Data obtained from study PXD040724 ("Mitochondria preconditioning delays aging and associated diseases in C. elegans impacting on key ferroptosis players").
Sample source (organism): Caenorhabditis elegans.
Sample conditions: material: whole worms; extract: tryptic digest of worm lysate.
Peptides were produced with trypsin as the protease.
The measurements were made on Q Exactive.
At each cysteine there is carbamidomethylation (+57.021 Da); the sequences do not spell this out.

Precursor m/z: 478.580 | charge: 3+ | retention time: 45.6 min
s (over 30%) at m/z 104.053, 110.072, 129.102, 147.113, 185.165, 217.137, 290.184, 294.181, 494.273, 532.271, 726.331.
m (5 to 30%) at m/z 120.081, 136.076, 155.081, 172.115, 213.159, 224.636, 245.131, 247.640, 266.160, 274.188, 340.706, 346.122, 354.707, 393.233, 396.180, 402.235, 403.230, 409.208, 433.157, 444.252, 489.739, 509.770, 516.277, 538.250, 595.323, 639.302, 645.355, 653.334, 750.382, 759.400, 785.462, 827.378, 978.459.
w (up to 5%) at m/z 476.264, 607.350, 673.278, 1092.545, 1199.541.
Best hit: HKLDITSTEDFK [confident]
PTMs: none
Formula: C63H100N16O22
Share of listed intensity explained: 47%
Bond coverage: 9 of 11
Organism: Caenorhabditis elegans
Observed mass: 1432.718 Da
Order taken from the database: H1-K2, L3-D4
What each peak is: 110.072 (H immonium), 120.081 (F immonium), 129.102 (y1-H2O), 147.113 (y1), 247.640 (b4++), 266.160 (b2), 294.181 (y2), 346.122 (int(TED)), 354.707 (b6++), 409.208 (y3), 433.157 (int(STED)), 476.264 (b4-H2O), 494.273 (b4), 538.250 (y4), 607.350 (b5), 639.302 (y5), 726.331 (y6), 827.378 (y7)
Looks chimeric with: EATDMKNIEEVR (3+, m/z 478.90): 274.188 (y2), 403.230 (y3), 532.271 (y4), 645.355 (y5), 759.400 (y6)